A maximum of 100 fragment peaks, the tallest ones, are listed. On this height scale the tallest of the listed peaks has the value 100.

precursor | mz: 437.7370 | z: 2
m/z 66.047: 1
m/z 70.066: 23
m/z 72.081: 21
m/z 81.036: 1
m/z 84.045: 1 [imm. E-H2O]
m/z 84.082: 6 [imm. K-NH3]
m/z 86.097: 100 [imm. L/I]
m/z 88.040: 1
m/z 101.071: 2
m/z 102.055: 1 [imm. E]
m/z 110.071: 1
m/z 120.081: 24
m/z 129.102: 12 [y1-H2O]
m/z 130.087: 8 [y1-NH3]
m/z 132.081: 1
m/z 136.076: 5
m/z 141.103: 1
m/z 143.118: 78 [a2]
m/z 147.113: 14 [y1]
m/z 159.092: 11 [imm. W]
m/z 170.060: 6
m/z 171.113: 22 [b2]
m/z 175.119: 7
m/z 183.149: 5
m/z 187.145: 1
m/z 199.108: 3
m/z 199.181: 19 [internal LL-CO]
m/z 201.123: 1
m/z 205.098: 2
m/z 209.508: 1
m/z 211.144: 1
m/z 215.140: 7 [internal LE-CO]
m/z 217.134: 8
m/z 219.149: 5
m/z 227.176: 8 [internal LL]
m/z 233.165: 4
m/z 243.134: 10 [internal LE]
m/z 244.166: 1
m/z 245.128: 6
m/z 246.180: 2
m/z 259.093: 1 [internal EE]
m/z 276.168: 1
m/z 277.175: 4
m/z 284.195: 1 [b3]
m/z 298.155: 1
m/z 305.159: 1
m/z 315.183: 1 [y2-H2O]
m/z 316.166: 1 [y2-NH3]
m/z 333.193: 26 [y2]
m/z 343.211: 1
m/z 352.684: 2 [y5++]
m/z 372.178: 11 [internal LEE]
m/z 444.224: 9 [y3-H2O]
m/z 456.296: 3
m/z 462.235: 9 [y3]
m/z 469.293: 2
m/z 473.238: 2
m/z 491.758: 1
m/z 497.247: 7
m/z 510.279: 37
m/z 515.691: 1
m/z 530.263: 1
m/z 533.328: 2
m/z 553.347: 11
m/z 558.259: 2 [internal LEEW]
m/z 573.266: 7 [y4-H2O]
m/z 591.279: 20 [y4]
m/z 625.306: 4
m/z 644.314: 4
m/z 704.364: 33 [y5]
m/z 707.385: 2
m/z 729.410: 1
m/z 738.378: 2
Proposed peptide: GLLEEWK (0.99)
Mods: none
Precursor error: -0.2 ppm
Matched intensity: 65%
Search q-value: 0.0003
From protein: MEI5 protein (SMACR_08410, A0A8S8ZLR3)
Protein positions: 305-311
Precursor neutral mass: 873.459 Da
Stretches of unproven order: G1-L2

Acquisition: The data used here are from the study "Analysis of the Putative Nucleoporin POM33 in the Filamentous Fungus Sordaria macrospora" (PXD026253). The sample was sourced from Sordaria macrospora. The study asks which proteins interact with the putative nucleoporin POM33 in Sordaria macrospora, and whether it anchors the STRIPAK complex. TagRFP-T pulldowns from a POM33-TagRFP-T complemented deletion strain were compared with a free TagRFP-T control strain, with three biological replicates in two independent experiments, followed by label-free quantification. Recorded for this sample: material: mycelium; medium: biomalt maize medium (BMM), liquid; time: 3 days growth; extract: anti-TagRFP-T pulldown, in-gel tryptic digest. Digest: trypsin. Recorded on Q Exactive HF. The software merged each recognised isotope cluster into one peak at charge 1.